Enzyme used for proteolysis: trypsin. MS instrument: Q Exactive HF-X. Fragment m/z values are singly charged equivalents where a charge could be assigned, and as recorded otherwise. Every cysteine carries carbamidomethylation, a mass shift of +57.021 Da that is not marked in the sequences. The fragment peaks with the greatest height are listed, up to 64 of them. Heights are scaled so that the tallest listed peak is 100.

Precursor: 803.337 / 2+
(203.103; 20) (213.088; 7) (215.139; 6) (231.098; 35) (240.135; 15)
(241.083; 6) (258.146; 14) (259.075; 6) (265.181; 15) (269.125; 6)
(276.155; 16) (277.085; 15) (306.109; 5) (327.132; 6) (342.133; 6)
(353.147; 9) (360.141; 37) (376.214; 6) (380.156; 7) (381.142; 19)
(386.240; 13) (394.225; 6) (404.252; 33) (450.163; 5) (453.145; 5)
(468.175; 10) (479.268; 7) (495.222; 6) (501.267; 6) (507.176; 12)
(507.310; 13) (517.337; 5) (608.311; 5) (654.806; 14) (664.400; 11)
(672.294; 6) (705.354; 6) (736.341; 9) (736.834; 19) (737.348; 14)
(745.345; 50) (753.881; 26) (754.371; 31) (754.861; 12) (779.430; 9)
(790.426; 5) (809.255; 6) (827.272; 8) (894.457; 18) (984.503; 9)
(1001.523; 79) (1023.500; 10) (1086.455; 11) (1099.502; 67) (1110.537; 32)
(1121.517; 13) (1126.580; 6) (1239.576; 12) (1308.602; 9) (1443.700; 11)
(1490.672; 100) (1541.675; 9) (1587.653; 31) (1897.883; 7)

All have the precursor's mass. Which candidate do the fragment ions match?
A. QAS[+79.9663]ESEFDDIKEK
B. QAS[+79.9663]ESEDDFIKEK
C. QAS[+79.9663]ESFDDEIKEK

B
The b and y ions that match come to 7 for A, 9 for B and 6 for C.

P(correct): 0.99
Labelled peaks:
404.252: y3
1110.537: y9
894.457: y7
276.155: y2
258.146: y2-H2O
654.806: y11-H3PO4++
386.240: y3-H2O
1239.576: y10
664.400: y5
1023.500: y8
1308.602: y11-H3PO4
779.430: y6
269.125: b3-H3PO4
517.337: y4